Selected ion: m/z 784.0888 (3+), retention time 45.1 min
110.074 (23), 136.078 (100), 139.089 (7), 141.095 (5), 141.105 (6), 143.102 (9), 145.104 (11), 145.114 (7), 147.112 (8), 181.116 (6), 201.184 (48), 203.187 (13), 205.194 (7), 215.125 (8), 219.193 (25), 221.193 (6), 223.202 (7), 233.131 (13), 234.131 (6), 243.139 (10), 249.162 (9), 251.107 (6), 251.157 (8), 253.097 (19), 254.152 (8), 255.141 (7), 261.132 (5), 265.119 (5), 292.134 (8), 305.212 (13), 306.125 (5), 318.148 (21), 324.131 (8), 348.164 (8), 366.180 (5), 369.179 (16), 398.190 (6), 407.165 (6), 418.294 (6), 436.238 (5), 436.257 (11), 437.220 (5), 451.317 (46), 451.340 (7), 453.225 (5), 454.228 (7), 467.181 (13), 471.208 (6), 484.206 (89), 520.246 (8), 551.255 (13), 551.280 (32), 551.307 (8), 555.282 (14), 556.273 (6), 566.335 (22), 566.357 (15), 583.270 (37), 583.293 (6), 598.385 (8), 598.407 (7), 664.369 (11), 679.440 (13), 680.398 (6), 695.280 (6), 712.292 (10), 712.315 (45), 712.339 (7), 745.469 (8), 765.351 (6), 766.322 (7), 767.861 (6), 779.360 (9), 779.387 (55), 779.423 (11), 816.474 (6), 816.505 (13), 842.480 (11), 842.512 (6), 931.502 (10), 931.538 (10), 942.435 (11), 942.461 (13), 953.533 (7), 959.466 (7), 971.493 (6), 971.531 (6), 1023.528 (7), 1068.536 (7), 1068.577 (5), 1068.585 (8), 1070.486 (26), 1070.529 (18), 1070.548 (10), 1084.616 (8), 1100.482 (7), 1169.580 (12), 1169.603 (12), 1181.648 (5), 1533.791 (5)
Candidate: [iTRAQ8plex]-MDIDYQVLHDAFFK[iTRAQ8plex]
Posterior probability: 99%
Modified residues: an iTRAQ 8-plex tag on the N-terminus and an iTRAQ 8-plex tag on K14
Chemical formula: C95[13C]14H164N24[15N]2O29S
Error: +6.7 ppm
Share of listed intensity explained: 30%
Bond coverage: 13 of 13
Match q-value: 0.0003
From protein: PSP proline-rich domain-containing protein (Ahy_B10g101019, A0A444WYE0)
Protein positions: 233-246
Stretches of unproven order: none
Identified fragments: 451.317 [y1], 598.385 [y2], 745.469 [y3], 816.505 [y4], 931.502 [y5], 1068.577 [y6], 1181.648 [y7], 436.257 [b1], 551.280 [b2], 664.369 [b3], 779.387 [b4], 942.461 [b5], 1070.529 [b6], 1169.580 [b7], 324.131 [HDA internal], 366.180 [LHD internal], 110.074 [immonium H], 136.078 [immonium Y], 305.212 [cleaved tag]

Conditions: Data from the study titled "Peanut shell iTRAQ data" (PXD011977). The sample originates from Arachis hypogaea. The proteins had been digested by trypsin. The mass spectrometer was TripleTOF 5600.